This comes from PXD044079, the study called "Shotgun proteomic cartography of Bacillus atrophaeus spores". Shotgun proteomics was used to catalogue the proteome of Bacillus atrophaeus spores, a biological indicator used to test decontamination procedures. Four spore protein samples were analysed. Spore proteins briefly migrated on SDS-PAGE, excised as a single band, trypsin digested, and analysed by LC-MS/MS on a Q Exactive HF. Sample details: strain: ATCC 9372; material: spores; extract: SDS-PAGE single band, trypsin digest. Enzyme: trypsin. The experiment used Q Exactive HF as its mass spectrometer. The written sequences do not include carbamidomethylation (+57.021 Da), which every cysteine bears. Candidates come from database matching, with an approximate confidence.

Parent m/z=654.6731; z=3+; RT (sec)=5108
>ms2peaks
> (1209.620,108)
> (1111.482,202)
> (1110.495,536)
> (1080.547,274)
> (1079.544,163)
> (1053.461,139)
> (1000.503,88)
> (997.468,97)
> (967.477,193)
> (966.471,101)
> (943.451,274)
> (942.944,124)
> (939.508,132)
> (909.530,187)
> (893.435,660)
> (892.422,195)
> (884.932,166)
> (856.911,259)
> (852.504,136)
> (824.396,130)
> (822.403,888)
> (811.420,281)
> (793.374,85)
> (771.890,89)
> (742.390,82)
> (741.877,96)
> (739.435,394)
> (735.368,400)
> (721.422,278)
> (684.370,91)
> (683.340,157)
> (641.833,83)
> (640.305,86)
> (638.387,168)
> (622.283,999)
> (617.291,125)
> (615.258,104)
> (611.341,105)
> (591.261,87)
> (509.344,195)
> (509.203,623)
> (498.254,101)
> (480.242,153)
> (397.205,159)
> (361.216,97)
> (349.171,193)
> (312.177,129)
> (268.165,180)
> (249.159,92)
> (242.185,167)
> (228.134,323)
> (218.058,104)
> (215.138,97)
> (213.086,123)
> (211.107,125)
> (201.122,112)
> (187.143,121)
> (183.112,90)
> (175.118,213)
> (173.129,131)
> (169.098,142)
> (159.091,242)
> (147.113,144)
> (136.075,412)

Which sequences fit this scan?
KLPAVETLGCASIICSDK (99%)

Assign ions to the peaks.
147.113 is y1 | 349.171 is y3 | 509.203 is y4 | 622.283 is y5 | 735.368 is y6 | 822.403 is y7 | 893.435 is y8 | 1053.461 is y9 | 1110.495 is y10 | 242.185 is b2 | 509.344 is b5 | 638.387 is b6 | 739.435 is b7 | 852.504 is b8 | 909.530 is b9 | 721.422 is b7-18 | 361.216 is b7-18^2+ | 1209.620 is b12-18 | 169.098 is int PA | 173.129 is int SI-28 | 183.112 is int SI-18 | 187.143 is int TL-28 | 201.122 is int SI | 215.138 is int TL | 218.058 is int GC | 268.165 is int PAV | 397.205 is int PAVE | 498.254 is int PAVET | 611.341 is int PAVETL

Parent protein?
P-type calcium transport ATPase (BATR1942_05620, A0ABN3ZBE9), residues 310 to 327.